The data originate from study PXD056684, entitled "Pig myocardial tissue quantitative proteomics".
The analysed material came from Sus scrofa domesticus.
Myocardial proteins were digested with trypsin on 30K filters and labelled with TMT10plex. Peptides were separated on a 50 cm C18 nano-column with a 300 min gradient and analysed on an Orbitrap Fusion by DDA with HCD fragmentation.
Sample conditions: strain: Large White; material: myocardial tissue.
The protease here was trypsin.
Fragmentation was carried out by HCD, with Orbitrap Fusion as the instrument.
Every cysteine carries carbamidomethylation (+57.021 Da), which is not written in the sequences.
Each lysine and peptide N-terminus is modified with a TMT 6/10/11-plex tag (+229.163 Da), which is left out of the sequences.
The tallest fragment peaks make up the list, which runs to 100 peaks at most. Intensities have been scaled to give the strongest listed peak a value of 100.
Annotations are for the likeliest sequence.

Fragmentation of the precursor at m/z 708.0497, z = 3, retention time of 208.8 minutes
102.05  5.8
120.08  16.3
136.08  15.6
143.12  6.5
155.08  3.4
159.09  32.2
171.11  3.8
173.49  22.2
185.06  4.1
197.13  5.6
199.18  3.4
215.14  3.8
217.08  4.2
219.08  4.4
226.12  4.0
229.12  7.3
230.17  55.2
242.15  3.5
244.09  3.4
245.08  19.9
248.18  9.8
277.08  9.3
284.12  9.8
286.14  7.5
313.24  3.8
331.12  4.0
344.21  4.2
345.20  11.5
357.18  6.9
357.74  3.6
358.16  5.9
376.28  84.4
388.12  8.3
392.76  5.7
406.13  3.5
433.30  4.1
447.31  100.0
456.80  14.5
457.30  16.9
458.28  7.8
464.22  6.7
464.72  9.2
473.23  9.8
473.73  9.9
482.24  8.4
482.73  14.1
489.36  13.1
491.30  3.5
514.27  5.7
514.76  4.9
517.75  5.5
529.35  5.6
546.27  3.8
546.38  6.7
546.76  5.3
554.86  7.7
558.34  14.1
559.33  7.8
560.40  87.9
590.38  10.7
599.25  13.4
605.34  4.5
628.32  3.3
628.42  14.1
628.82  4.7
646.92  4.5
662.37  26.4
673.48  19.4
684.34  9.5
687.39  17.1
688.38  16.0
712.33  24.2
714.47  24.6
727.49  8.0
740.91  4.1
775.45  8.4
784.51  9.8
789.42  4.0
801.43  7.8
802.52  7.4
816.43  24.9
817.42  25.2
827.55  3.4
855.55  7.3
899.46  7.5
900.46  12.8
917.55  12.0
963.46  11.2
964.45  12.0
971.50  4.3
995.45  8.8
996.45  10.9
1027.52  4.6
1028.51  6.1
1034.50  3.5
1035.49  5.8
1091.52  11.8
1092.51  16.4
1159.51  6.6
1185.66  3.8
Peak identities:
y1 376.28
y2 447.31
y3 560.40
y4 673.48
y5 802.52
y6 917.55
b1 345.20
b2 458.28
b3 559.33
b4 688.38
b5 817.42
b6 964.45
b7 1035.49
b8 1092.51
y5-H2O 784.51
y5-H2O++ 392.76
b6-CH4SO 900.46
b8-CH4SO 1028.51
a5 789.42
internal AGL 242.15
internal GLD 286.14
internal AGLD 357.18
internal LDE 358.16
internal EEM[Oxidation]-H2O 388.12
internal EEM[Oxidation] 406.13
imm(E) 102.05
intact tag 230.17
Candidate peptides:
#1 N[Deamidated]LTEEM[Oxidation]AGLDEIIAK: 0.40
#2 NLTEEM[Oxidation]AGLDEIIAK picked at isotope +1: 0.15
The 1 Da shift has two readings: isotope or deamidation.